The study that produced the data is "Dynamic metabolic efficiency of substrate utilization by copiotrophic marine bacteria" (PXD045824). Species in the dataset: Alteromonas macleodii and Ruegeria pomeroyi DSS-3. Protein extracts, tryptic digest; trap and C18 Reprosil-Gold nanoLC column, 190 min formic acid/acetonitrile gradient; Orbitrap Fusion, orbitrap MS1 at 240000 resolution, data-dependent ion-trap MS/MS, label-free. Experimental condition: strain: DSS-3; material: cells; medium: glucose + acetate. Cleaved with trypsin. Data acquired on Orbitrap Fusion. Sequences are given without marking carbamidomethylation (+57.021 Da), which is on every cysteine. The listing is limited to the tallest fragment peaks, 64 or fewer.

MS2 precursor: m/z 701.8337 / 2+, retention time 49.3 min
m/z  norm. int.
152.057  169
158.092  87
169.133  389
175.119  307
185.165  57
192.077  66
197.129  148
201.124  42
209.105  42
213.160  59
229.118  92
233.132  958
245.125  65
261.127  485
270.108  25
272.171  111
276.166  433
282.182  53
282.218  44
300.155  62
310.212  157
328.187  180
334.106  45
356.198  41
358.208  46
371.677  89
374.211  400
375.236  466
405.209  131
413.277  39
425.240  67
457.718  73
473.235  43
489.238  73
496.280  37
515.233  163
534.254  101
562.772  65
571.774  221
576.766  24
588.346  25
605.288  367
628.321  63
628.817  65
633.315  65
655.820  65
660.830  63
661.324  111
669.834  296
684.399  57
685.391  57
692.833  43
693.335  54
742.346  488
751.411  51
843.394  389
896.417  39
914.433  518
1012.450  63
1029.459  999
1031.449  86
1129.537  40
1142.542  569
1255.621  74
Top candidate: M[+15.9949]LIDATHAEETR
Chance of being right: 0.99
Could also be: n/a
Modifications: oxidation on M1
Precursor error: -2.1 ppm
Share of listed intensity explained: 77%
Bonds covered: 11 of 11
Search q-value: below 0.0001
Protein: Ribonuclease E (rne, Q5LS75)
Organism: Ruegeria pomeroyi
Order taken from the database: none
Peaks accounted for: y1 175.119 | y2 276.166 | y3 405.209 | y4 534.254 | y5 605.288 | y6 742.346 | y6++ 371.677 | y7 843.394 | y8 914.433 | y8++ 457.718 | y9 1029.459 | y9++ 515.233 | y10 1142.542 | y10++ 571.774 | y11 1255.621 | y11++ 628.321 | b2 261.127 | b3 374.211 | b4 489.238 | b6 661.324 | y1-NH3 158.092 | y8-H2O 896.417 | y10-H2O++ 562.772 | b2-CH4SO 197.129 | b3-CH4SO 310.212 | b3-H2O 356.198 | b4-CH4SO 425.240 | b5-CH4SO 496.280 | a2 233.132 | parent-CH4SO++ 669.834 | parent-H2O++ 692.833 | int ID-CO 201.124 | int HA 209.105 | int ID 229.118 | int IDA 300.155 | y11++ 13C 628.817 | parent-H2O++ 13C 693.335